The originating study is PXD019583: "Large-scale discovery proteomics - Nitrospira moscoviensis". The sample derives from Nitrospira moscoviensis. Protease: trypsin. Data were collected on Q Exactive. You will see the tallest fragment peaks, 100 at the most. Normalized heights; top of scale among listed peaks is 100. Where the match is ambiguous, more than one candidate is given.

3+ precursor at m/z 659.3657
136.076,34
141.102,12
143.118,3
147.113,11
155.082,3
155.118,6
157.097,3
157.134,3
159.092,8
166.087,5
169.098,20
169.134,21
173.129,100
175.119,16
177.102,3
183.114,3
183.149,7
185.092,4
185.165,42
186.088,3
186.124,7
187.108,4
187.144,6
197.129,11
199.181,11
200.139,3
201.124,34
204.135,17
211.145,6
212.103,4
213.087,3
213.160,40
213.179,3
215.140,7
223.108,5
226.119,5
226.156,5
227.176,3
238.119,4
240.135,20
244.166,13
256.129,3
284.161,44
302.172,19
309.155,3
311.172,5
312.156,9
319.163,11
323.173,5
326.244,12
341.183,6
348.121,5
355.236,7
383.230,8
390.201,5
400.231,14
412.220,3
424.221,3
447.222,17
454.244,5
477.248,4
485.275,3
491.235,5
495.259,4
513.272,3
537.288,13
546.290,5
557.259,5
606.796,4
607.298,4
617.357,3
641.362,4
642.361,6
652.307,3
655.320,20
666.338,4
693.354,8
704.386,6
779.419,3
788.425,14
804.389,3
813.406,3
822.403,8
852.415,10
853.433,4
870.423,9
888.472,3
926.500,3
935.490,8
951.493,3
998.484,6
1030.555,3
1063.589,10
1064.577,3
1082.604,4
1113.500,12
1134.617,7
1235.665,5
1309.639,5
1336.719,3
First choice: SLTVPAATTAKIEFVGADGK
Confidence: firm, 99%
Modifications: none; Chemical formula: C88H146N22O29; Calculated monoisotopic mass: 1975.0626 Da; Error: +6.4 ppm; Protein: Isocitrate dehydrogenase [NADP] (idh, A0A0K2G8E9); Protein positions: 188-207; Precursor neutral mass: 1975.075 Da
Fragment ions: y1 147.11 | a2 173.13 | b2-H2O 183.11 | y2-H2O 186.12 | y2-NH3 187.11 | b2 201.12 | y2 204.14 | internal PAA 240.14 | b3-H2O 284.16 | b3 302.17 | y3 319.16 | internal PAAT 341.18 | b4-H2O 383.23 | y4 390.20 | y5 447.22 | internal PAATTA 513.27 | y6 546.29 | b13++ 642.36 | y7 693.35 | y14++ 704.39 | y16-H2O++ 779.42 | y16++ 788.43 | y8-H2O 804.39 | y8 822.40 | y18++ 888.47 | y9 935.49 | y10 1063.59 | y11 1134.62 | y12 1235.67 | y13 1336.72